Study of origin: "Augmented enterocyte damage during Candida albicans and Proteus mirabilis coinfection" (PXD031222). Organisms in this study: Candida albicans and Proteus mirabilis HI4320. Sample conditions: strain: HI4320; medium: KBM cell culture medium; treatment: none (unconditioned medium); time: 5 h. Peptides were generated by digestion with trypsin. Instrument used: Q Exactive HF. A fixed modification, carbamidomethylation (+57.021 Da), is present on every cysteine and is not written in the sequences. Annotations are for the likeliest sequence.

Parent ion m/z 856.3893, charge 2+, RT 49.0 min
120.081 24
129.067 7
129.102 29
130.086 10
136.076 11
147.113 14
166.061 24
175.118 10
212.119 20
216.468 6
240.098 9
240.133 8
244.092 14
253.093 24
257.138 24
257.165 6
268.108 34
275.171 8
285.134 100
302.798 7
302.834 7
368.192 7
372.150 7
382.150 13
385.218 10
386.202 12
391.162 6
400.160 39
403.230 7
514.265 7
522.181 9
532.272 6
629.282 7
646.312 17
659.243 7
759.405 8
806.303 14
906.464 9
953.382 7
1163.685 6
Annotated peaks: immonium F (120.081), y_1-H2O+ (129.102), y_1-NH3+ (130.086), immonium Y (136.076), y_1+ (147.113), internal NE (244.092), internal HD (253.093), a_2+ (257.138), y_2+ (275.171), b_2+ (285.134), internal NEQ (372.150), b_3-H2O+ (382.150), y_3-H2O+ (385.218), y_3-NH3+ (386.202), internal NEF (391.162), b_3+ (400.160), y_3+ (403.230), y_4-H2O+ (514.265), internal DYNE (522.181), y_4+ (532.272), y_5-NH3+ (629.282), y_5+ (646.312), y_6+ (759.405), b_6+ (806.303), y_7+ (906.464), b_7+ (953.382)
First choice: FHDYNEFINEQQK
Confidence: 99%
Theoretical neutral mass: 1710.7638 Da; Share of listed intensity explained: 73%; Bond coverage: 9 of 12; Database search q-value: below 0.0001; Taxon: Proteus mirabilis; Order taken from the database: F1-H2, Y4-E6